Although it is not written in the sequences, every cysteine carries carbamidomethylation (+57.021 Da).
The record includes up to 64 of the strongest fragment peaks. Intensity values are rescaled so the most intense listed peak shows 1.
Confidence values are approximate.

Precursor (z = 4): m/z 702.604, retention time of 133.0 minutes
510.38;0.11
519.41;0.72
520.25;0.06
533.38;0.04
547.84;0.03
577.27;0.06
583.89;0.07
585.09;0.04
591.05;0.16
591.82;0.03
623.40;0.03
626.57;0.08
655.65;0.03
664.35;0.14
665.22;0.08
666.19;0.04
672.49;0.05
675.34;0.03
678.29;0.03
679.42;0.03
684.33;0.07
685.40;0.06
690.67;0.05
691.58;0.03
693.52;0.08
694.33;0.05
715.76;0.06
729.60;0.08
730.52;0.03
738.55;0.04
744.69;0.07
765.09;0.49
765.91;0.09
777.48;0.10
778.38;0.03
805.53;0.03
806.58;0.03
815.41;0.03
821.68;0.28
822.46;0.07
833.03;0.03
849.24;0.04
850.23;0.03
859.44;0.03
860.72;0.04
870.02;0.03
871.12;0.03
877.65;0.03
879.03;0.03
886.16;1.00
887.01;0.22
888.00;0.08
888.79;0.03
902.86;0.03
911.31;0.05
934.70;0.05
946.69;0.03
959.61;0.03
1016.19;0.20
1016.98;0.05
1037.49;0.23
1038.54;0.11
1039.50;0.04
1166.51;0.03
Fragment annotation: {"664.35": "y6", "1037.49": "y9 +PYI", "519.41": "y9²⁺", "1166.51": "y10 +E", "729.60": "b12²⁺", "765.09": "b13²⁺ +A", "821.68": "b14²⁺ +L", "886.16": "b15²⁺ +E", "1016.19": "b17²⁺ +PY", "675.34": "b6-NH3", "510.38": "b13³⁺ or y9-H2O²⁺", "591.05": "b10²⁺ or b15³⁺", "777.48": "y7 or a7", "1038.54": "y9 M+1"}
ID: KHTLPDLPYDYNALEPYISADIMK, confident
Formula: C129H195N29O39S | Bond coverage: 6 of 23 | Precursor neutral mass: 2806.387 Da | Specificity: one end was not made by the enzyme | Stretches of unproven order: K1-N12, P16-Y17, S19-K24

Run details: Origin (species): Magallana gigas. Conditions of this sample: material: gill mitochondria; extract: phosphoprotein-enriched mitochondrial proteins. enzyme=trypsin. Acquired with CID fragmentation. Fragment masses are of low resolution, good to about 0.5 m/z.